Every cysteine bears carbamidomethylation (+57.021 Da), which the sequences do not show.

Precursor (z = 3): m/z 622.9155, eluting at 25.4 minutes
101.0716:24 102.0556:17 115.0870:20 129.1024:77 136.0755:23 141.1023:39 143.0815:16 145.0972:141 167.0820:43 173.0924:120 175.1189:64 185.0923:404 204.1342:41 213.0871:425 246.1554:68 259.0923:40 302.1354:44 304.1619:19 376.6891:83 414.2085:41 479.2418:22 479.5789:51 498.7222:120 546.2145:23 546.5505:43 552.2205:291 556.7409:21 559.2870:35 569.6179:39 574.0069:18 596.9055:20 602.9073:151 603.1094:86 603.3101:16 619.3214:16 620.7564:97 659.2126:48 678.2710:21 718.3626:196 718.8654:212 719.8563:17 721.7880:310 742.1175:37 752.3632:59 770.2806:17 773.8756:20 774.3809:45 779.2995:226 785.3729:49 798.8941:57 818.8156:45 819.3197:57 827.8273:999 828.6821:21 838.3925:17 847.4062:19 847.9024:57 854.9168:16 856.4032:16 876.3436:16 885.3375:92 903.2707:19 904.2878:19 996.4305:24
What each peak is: 175.12 = y1; 304.16 = y2; 752.36 = y5; 376.69 = y5²⁺; 996.43 = y7; 498.72 = y7²⁺; 620.76 = y9²⁺; 678.27 = y10²⁺; 721.79 = y11²⁺; 779.30 = y12²⁺; 827.83 = y13²⁺; 552.22 = y13³⁺; 885.34 = y14²⁺; 213.09 = b2; 818.82 = y13-H2O²⁺; 819.32 = y13-NH3²⁺; 185.09 = a2; 659.21 = PDSDED internal; 102.06 = imm E; 136.08 = imm Y
Peptide: PDPDSDEDEDYERER (prob. 99%)
Elemental formula: C74H107N21O36 | Calculated mass: 1865.7188 Da | Mass error: +3.2 ppm | Matched intensity: 62% | Bond coverage: 10 of 14 | Protein match: Splicing factor 45 (RBM17, Q96I25) | Organism: Homo sapiens

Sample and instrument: The sample originates from Homo sapiens. Experimental condition: strain: HEK293T; medium: DMEM with 10% fetal calf serum and 2 mM glutamine; method: Q Exactive, HCD, label-free. Digest: trypsin. The spectra were recorded with HCD fragmentation.